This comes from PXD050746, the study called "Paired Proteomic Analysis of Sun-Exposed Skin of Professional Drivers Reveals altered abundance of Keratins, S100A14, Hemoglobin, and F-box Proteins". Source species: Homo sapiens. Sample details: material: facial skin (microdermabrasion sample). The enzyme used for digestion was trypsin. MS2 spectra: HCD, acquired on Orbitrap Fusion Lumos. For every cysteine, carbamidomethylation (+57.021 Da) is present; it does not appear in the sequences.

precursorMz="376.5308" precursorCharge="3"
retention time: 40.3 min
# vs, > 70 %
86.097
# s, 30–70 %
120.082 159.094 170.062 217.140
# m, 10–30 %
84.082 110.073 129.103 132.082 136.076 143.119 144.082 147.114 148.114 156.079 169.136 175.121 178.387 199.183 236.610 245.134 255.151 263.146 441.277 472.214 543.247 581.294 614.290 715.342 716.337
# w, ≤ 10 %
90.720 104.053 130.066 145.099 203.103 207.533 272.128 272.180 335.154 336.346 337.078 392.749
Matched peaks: 175.12 -> y1 +R, 335.15 -> y2 +C, 472.21 -> y3 +H, 236.61 -> y3++, 543.25 -> y4 +A, 272.13 -> y4++, 614.29 -> y5 +A, 715.34 -> y6 +T, 272.18 -> a2, 86.10 -> L/I immonium, 110.07 -> H immonium, 159.09 -> W immonium
Match: WLLTAAHCR (99%)
PTMs: only the fixed ones; Theoretical neutral mass: 1126.5706 Da; Precursor error: -0.0 ppm; Intensity explained: 37%; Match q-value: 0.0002; Order not shown by the fragments: W1-L3